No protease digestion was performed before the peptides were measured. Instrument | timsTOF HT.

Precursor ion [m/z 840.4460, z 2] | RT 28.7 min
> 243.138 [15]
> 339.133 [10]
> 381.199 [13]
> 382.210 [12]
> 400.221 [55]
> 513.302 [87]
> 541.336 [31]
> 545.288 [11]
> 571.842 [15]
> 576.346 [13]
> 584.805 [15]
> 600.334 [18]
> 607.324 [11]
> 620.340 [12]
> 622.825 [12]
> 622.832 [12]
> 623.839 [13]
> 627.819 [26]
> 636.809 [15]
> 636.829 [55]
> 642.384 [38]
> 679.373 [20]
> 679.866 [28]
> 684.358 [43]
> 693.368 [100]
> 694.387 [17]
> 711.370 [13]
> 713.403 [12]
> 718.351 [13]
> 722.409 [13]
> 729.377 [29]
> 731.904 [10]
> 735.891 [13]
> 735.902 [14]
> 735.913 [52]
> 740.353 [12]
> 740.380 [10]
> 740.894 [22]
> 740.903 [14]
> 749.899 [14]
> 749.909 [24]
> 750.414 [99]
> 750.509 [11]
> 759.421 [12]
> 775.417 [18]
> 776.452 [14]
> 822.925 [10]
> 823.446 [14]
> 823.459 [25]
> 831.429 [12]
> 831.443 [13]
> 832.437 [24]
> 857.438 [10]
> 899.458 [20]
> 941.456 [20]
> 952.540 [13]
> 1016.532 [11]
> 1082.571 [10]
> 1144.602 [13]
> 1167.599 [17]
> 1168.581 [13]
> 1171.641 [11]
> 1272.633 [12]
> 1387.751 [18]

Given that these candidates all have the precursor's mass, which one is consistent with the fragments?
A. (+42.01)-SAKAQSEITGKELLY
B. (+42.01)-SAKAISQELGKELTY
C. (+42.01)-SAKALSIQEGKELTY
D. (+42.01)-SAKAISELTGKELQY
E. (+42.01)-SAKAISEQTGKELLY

E
b and y ions matched in the spectrum: 8 for A, 7 for B, 5 for C, 6 for D and 12 for E.

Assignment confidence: 99%
Ions assigned:
y6	722.409
y7	823.459
y10	1167.599
b4	400.221
b5	513.302
b6	600.334
b7	729.377
b8	857.438
b12	1272.633
b12²⁺	636.829
b13²⁺	693.368
b14²⁺	749.909
y13-NH3²⁺	731.904
b4-H2O	382.210
b7-H2O	711.370
b9-NH3	941.456
b12-H2O²⁺	627.819
b13-H2O²⁺	684.358
b14-H2O²⁺	740.903
p-H2O²⁺	831.443